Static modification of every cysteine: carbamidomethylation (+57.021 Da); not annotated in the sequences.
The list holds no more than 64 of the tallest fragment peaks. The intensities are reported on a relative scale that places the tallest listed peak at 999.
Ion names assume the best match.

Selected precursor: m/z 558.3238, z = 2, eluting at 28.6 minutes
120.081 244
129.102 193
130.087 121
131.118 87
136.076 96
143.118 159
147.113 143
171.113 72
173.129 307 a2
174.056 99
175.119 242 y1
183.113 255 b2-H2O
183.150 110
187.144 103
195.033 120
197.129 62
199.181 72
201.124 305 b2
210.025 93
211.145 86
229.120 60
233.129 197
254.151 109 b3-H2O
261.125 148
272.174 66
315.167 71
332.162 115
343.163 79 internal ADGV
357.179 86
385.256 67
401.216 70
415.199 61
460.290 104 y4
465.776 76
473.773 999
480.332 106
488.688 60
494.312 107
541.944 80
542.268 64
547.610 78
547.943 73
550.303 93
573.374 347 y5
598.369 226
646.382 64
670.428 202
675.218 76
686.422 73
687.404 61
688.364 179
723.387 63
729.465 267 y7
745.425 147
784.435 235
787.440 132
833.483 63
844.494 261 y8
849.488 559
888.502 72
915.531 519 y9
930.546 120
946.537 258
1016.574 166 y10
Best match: VTADGVIALTR (near certain, 99%)
Mods: none
Elemental formula: C48H86N14O16
Backbone bonds with an ion: 7 of 10
Protein match: Tetratricopeptide repeat protein 28 (TTC28, Q96AY4)
Position in protein: 1633-1643
Measured neutral mass: 1114.633 Da

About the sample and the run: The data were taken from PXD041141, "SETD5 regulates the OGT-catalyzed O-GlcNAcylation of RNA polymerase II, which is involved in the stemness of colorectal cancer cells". The sample derives from Homo sapiens. The study asks how SETD5 drives stemness of colorectal cancer cells and whether it mediates OGT-catalyzed O-GlcNAcylation of RNA polymerase II. For mass spectrometry, Flag-tagged SETD5 was expressed in HEK293T cells together with OGT under OGA inhibitor (Thiamet-G) treatment, immunoprecipitated, and gel-digested to map its O-GlcNAcylation sites. Experimental condition: strain: HEK293T; material: cells, anti-FLAG immunoprecipitate (SETD5 gel band); genotype: Flag-SETD5 and OGT overexpression; treatment: Thiamet-G (OGA inhibitor); extract: anti-FLAG immunoprecipitation, in-gel tryptic digest. Enzyme used for proteolysis: trypsin. Acquisition details: instrument Orbitrap Fusion Lumos, fragmentation HCD.